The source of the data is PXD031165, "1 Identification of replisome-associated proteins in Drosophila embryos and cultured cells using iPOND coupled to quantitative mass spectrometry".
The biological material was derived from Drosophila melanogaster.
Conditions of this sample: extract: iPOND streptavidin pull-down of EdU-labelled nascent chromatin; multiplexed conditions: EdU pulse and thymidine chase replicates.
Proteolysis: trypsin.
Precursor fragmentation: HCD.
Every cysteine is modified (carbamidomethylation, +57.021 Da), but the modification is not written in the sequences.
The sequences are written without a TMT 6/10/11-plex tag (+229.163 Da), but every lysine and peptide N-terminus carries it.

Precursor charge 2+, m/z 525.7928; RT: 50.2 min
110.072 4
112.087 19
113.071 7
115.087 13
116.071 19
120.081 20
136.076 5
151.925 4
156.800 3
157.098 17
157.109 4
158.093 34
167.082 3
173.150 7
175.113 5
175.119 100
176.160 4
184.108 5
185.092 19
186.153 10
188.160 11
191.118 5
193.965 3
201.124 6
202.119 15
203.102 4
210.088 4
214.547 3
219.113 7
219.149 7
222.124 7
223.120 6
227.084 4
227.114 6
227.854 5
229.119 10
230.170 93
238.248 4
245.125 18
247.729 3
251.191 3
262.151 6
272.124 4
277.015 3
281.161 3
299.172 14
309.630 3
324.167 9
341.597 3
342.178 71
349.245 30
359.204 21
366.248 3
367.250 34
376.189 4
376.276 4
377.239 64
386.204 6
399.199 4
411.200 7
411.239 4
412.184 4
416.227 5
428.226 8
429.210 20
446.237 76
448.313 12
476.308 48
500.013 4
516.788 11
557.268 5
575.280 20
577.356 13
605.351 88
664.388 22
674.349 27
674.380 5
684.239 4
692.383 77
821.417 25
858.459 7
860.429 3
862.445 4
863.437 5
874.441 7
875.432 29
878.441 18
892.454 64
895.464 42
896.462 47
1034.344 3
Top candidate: FVESPSR
Reliability: very high, 99%
Precursor error: +0.2 ppm | Explained intensity: 64% | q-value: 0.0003 | Precursor neutral mass: 1049.571 Da
Labelled peaks:
mz,ion
175.119,y1
230.170,tag ion
605.351,b3
692.383,b4
446.237,y4
342.178,y3-NH3
377.239,b1
476.308,b2
158.093,y1-NH3
349.245,a1
674.349,y6
664.388,a4
359.204,y3
120.081,imm(F)
429.210,y4-NH3
575.280,y5
185.092,internal-SP
112.087,imm(R-NH3)
245.125,y2-NH3
157.098,internal-SP-CO
577.356,a3
448.313,a2
516.788,parent-H2O++
229.119,internal-VE
428.226,y4-H2O
858.459,b6-H2O
262.151,y2
201.124,internal-VE-CO
557.268,y5-H2O
272.124,internal-SPS
157.109,y1-H2O
167.082,internal-SP-H2O